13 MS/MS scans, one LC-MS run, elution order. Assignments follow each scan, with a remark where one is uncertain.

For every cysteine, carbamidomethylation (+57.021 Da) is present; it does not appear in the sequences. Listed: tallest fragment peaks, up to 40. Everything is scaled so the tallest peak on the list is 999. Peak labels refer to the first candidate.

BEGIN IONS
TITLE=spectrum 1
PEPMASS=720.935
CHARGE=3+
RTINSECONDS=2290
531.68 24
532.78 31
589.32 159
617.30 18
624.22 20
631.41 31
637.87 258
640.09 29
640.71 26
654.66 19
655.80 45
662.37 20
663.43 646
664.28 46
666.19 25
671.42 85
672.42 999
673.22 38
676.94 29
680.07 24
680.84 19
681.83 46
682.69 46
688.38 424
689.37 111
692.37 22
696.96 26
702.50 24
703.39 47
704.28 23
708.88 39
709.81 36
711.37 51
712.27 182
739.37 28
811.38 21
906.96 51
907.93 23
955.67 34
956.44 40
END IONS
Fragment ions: 637.87 [y15 3+], 666.19 [b5], 672.42 [b16 3+], 688.38 [parent-H3PO4 3+], 811.38 [b13 2+], 906.96 [y15-H3PO4 2+]
Best hit: LHHYDERS(ph)DGESDS(ph)PEK (0.45); else LHHYDERSDGES(ph)DS(ph)PEK (0.20); else LHHY(ph)DERSDGESDS(ph)PEK (0.15); else LHHYDERS(ph)DGES(ph)DSPEK (0.05)
Same sequence; the site is what is uncertain.

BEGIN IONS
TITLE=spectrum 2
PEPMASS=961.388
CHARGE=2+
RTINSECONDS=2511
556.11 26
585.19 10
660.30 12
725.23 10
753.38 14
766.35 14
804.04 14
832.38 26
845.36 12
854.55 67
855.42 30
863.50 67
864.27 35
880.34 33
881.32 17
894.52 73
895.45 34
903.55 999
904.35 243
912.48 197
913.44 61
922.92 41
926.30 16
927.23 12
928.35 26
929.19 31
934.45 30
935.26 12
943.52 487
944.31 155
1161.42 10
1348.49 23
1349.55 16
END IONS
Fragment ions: 556.11 [y4], 832.38 [y16 2+], 863.50 [y7-NH3], 880.34 [y7], 881.32 [y7 isotope], 912.48 [parent-H3PO4 2+], 1348.49 [b14-H2O]
Best hit: EEGTGESAGGS(ph)PARS(ph)LTR (0.45); else EEGTGESAGGS(ph)PARSLT(ph)R (0.20); else EEGTGES(ph)AGGSPARS(ph)LTR (0.10); else EEGTGES(ph)AGGSPARSLT(ph)R (0.05)
Same sequence; the site is what is uncertain.

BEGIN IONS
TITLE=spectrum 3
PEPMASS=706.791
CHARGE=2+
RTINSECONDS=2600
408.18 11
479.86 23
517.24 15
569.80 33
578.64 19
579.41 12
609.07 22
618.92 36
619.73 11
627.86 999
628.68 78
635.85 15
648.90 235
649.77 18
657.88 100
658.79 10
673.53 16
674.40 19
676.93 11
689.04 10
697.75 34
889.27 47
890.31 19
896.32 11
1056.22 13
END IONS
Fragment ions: 479.86 [y8-H3PO4 2+], 618.92 [y10-H2O 2+], 627.86 [y10 2+], 657.88 [parent-H3PO4 2+], 697.75 [parent-H2O 2+], 889.27 [y7], 890.31 [y7 isotope]
Best hit: SAPTS(ph)PCDQELK (0.90)

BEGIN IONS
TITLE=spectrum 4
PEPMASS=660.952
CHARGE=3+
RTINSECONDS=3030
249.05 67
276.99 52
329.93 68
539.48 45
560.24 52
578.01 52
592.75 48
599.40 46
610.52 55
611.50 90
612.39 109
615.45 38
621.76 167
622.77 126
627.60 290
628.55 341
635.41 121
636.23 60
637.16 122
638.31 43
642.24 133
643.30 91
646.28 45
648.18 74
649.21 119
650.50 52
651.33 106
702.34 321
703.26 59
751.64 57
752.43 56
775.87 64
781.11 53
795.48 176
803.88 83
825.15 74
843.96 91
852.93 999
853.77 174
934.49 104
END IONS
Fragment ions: 249.05 [a2], 276.99 [b2], 560.24 [b5-H2O], 615.45 [y10 2+], 628.55 [parent-H3PO4 3+], 635.41 [b12 2+], 702.34 [y12 2+], 795.48 [y14 2+], 803.88 [y15-H3PO4 2+], 843.96 [y15-H2O 2+], 852.93 [y15 2+], 934.49 [y16 2+]
Best hit: LYDSVSSTDGEDS(ph)LERK (0.60); else LYDSVSST(ph)DGEDSLERK (0.10); else LYDSVS(ph)STDGEDSLERK (0.10); else LYDSVSS(ph)TDGEDSLERK (0.10)
Same sequence; the site is what is uncertain.

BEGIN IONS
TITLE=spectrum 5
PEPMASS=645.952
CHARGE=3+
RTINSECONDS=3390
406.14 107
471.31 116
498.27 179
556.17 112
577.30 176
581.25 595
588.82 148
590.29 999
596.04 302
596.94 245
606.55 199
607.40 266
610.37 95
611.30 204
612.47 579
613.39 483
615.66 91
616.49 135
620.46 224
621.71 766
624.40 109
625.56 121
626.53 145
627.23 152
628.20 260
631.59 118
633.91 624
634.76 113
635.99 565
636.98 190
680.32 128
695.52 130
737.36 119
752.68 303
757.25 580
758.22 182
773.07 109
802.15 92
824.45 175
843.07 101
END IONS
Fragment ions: 471.31 [b10 2+], 498.27 [y9 2+], 590.29 [y11 2+], 695.52 [y13 2+ or b14 2+], 757.25 [b8], 758.22 [b8 isotope]
Best hit: MGPSSSPIPSPSPS(ph)PTDSK (0.45); else MGPSSSPIPSPSPSPTDS(ph)K (0.20); else MGPSSSPIPSPS(ph)PSPTDSK (0.15); else MGPSSSPIPSPSPSPT(ph)DSK (0.05)
Same sequence; the site is what is uncertain.

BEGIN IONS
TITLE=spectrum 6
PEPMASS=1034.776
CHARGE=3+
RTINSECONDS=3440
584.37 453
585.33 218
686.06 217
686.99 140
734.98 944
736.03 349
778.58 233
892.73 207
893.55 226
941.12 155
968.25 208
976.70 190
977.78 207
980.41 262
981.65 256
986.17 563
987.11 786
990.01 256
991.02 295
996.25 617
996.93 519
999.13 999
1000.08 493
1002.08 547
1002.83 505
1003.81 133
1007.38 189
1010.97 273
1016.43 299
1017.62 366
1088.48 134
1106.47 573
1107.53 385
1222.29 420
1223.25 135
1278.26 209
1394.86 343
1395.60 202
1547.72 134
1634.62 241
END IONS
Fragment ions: 584.37 [y5], 585.33 [y5 isotope], 686.06 [y13-H3PO4 2+ or y12 2+], 734.98 [y13 2+], 778.58 [y14 2+], 892.73 [y16 2+], 980.41 [y9], 990.01 [y18-H2O 2+], 996.25 [b19 2+], 999.13 [y18 2+], 1002.08 [parent-H3PO4 3+], 1007.38 [y19-H3PO4 2+], 1088.48 [b11-H2O], 1106.47 [b11], 1107.53 [b11 isotope], 1222.29 [y22 2+], 1394.86 [y25 2+], 1547.72 [b15], 1634.62 [b16]
Best hit: GGSLGCQTETDPDTQSPPYMGATS(ph)PPKDK (0.80); else GGSLGCQTETDPDTQSPPYMGAT(ph)SPPKDK (0.05)
Same sequence; the site is what is uncertain.

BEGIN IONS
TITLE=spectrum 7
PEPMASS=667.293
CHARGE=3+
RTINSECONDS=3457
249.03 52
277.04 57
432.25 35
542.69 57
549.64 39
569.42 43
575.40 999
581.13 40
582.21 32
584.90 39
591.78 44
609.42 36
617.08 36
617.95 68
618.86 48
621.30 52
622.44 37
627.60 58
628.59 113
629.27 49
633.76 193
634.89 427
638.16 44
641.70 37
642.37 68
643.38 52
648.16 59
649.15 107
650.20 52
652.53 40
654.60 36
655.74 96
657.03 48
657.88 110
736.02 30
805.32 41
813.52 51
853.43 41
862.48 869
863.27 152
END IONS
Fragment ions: 277.04 [b2], 432.25 [y4-H3PO4], 575.40 [y15 3+], 634.89 [parent-H3PO4 3+], 648.16 [y6-H3PO4], 736.02 [b13 2+], 813.52 [y15-H3PO4 2+], 862.48 [y15 2+]
Best hit: YLPEEVAHSDISETSS(ph)R (0.30); else YLPEEVAHSDISETS(ph)SR (0.30); else YLPEEVAHSDISET(ph)SSR (0.15); else YLPEEVAHSDIS(ph)ETSSR (0.05)
Same sequence; the site is what is uncertain.

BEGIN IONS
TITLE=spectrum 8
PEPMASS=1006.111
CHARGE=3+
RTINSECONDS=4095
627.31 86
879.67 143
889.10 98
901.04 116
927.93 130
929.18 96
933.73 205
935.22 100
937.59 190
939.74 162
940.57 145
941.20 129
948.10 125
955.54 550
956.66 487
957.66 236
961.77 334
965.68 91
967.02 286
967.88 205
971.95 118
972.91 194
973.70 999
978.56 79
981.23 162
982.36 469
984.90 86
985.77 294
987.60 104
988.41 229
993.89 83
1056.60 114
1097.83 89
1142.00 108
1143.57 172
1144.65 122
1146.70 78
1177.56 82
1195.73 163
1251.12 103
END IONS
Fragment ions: 627.31 [b6], 933.73 [y25 3+], 935.22 [y17 2+], 937.59 [b17 2+], 955.54 [y8], 971.95 [b18-H2O 2+], 973.70 [parent-H3PO4 3+], 982.36 [b19-H3PO4 2+], 1056.60 [y9], 1143.57 [y10], 1144.65 [y10 isotope], 1146.70 [y21-H3PO4 2+], 1195.73 [y21 2+]
Best hit: M(ox)APTPIPTRS(ph)PSDSS(ph)TASTPIAEQIER (0.15); else M(ox)APTPIPTRS(ph)PSDS(ph)STASTPIAEQIER (0.15); else M(ox)APTPIPTRS(ph)PS(ph)DSSTASTPIAEQIER (0.10); else M(ox)APTPIPT(ph)RS(ph)PSDSSTASTPIAEQIER (0.10)
Same sequence; the site is what is uncertain.

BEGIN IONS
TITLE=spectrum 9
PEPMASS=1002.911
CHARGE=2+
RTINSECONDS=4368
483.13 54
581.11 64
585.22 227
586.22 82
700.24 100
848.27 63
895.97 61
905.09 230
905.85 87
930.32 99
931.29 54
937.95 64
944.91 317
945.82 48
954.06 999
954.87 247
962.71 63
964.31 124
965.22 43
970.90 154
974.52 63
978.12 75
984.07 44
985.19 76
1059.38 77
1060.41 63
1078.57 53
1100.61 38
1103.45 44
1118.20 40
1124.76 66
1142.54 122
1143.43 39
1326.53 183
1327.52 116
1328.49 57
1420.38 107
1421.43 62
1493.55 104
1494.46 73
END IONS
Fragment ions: 581.11 [b6-H3PO4], 585.22 [y5], 586.22 [y5 isotope], 700.24 [y6], 848.27 [b9-H3PO4], 930.32 [y8], 931.29 [y8 isotope], 954.06 [parent-H3PO4 2+], 1059.38 [y9], 1060.41 [y9 isotope], 1326.53 [y12], 1327.52 [y12 isotope], 1420.38 [b13], 1421.43 [b13 isotope], 1493.55 [y13], 1494.46 [y13 isotope]
Best hit: S(ph)SGSLS(ph)PGLETEDPLEAR (0.45); else SS(ph)GSLS(ph)PGLETEDPLEAR (0.20); else SSGS(ph)LS(ph)PGLETEDPLEAR (0.15)
Same sequence; the site is what is uncertain.

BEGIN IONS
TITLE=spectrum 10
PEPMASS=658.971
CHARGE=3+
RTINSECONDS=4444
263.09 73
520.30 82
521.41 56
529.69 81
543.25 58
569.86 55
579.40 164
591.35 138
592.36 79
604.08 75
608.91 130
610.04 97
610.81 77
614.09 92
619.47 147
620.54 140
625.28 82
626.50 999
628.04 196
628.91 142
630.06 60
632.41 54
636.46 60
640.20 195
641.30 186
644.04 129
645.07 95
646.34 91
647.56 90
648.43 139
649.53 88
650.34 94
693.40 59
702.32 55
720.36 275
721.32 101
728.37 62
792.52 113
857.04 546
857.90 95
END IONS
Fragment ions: 263.09 [y2], 520.30 [y4], 529.69 [b10-H3PO4 2+ or b9 2+], 543.25 [y9 2+], 569.86 [b10-H2O 2+], 591.35 [y5], 604.08 [b16 3+], 619.47 [b11-H2O 2+], 626.50 [parent-H3PO4 3+], 644.04 [b12-H3PO4 2+], 648.43 [b6], 702.32 [y6-H2O], 720.36 [y6], 721.32 [y6 isotope], 728.37 [b13 2+], 792.52 [b14 2+], 857.04 [b15 2+]
Best hit: SKDTTDELS(ph)VVEAKEPF (0.95)

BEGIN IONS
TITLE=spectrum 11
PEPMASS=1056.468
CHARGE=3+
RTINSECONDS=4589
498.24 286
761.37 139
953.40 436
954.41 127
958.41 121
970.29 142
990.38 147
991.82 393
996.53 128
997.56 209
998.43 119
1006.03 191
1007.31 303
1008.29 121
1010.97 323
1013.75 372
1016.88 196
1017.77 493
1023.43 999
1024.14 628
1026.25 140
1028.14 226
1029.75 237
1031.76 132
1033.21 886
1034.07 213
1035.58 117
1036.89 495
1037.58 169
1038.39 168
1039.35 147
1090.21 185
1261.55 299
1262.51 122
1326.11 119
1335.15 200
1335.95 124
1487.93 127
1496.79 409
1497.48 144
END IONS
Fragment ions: 970.29 [y19 2+], 1024.14 [parent-H3PO4 3+], 1497.48 [b29 2+ or y29 2+]
Best hit: (ac)-MGS(ph)VSNQQFAGGCAKAAEKAPEEAPPDAAR (0.45); else (ac)-MGSVS(ph)NQQFAGGCAKAAEKAPEEAPPDAAR (0.35)
Same sequence; the site is what is uncertain.

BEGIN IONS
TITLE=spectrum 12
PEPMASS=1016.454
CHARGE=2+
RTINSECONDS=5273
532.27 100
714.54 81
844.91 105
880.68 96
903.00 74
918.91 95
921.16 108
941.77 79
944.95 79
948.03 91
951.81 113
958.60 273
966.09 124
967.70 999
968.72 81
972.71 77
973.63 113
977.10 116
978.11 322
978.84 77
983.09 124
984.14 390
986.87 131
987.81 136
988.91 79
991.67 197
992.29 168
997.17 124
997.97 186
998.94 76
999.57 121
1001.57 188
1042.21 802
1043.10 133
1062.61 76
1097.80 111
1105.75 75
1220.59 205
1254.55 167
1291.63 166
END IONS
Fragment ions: 532.27 [y4], 714.54 [b8-H3PO4], 958.60 [y8], 967.70 [parent-H3PO4 2+], 1105.75 [y9], 1220.59 [y10], 1291.63 [y11]
Best hit: S(ph)SLSSAQADFNQLAELDR (0.30); else SSLS(ph)SAQADFNQLAELDR (0.25); else SSLSS(ph)AQADFNQLAELDR (0.20); else SS(ph)LSSAQADFNQLAELDR (0.15)
Same sequence; the site is what is uncertain.

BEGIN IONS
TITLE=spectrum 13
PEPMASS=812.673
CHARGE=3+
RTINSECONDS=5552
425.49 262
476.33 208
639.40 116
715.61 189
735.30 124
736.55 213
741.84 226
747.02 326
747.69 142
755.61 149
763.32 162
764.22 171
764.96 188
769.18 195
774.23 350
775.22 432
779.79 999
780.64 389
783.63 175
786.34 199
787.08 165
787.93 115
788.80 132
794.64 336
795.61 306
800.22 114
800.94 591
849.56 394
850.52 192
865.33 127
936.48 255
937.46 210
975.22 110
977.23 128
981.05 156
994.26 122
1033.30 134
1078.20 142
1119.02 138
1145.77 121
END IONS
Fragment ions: 425.49 [y7 2+], 476.33 [y4], 639.40 [y5], 741.84 [b13-H2O 2+], 779.79 [parent-H3PO4 3+], 786.34 [y13 2+], 794.64 [b14 2+], 849.56 [y7], 865.33 [b8], 936.48 [y8], 975.22 [y16 2+], 981.05 [b17 2+], 1145.77 [b20 2+]
Best hit: (ac)-ASGDDS(ph)PIFEDDESPLYSLEK (0.80); else (ac)-AS(ph)GDDSPIFEDDESPLYSLEK (0.10)
Same sequence; the site is what is uncertain.

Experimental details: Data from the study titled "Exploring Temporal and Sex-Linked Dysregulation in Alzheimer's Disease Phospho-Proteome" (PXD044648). Origin (species): Mus musculus. Recorded for this sample: material: hippocampus; time: 9 months of age; extract: TiO2-enriched phosphopeptides. Proteins were subjected to digestion with trypsin. Measured on LTQ Orbitrap Elite (CID). Fragment masses are of low resolution, good to about 0.5 m/z.